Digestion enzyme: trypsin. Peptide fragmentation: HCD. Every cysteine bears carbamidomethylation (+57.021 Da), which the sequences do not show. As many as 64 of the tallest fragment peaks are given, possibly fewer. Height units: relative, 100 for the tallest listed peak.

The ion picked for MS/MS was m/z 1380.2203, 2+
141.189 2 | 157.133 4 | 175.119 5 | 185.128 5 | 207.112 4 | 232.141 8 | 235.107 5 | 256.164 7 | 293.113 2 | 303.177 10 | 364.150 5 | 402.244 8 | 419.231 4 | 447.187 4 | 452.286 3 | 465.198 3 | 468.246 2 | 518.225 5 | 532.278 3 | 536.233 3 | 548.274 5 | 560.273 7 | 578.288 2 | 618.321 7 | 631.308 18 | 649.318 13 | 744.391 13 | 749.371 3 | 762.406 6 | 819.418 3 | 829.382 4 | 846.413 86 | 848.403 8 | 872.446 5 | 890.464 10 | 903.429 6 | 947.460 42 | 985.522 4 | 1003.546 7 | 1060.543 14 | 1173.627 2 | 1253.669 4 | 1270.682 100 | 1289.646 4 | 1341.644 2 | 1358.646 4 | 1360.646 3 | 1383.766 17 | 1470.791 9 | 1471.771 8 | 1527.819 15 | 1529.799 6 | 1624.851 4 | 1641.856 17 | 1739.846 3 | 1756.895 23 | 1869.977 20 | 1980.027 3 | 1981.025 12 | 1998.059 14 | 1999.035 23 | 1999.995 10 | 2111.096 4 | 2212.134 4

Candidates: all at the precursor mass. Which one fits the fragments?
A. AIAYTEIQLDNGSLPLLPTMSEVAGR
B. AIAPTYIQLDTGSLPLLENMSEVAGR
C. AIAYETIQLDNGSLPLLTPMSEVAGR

Best fit: C

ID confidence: 0.99
Peaks accounted for: 175.119 y1, 232.141 y2, 303.177 y3, 402.244 y4, 618.321 y6, 749.371 y7, 846.413 y8, 947.460 y9, 1060.543 y10, 1173.627 y11, 1270.682 y12, 1383.766 y13, 1470.791 y14, 1527.819 y15, 1641.856 y16, 1756.895 y17, 1869.977 y18, 1998.059 y19, 2111.096 y20, 2212.134 y21, 185.128 b2, 256.164 b3, 419.231 b4, 548.274 b5, 649.318 b6, 762.406 b7, 890.464 b8, 1003.546 b9, 1289.646 b12, 829.382 y8-NH3, 1253.669 y12-NH3, 1624.851 y16-NH3, 1739.846 y17-NH3, 1980.027 y19-H2O, 1981.025 y19-NH3, 631.308 b6-H2O, 744.391 b7-H2O, 872.446 b8-H2O, 985.522 b9-H2O, 1358.646 b13-H2O, 157.133 a2, 207.112 int AY-CO, 235.107 int AY, 293.113 int YE, 364.150 int AYE, 465.198 int AYET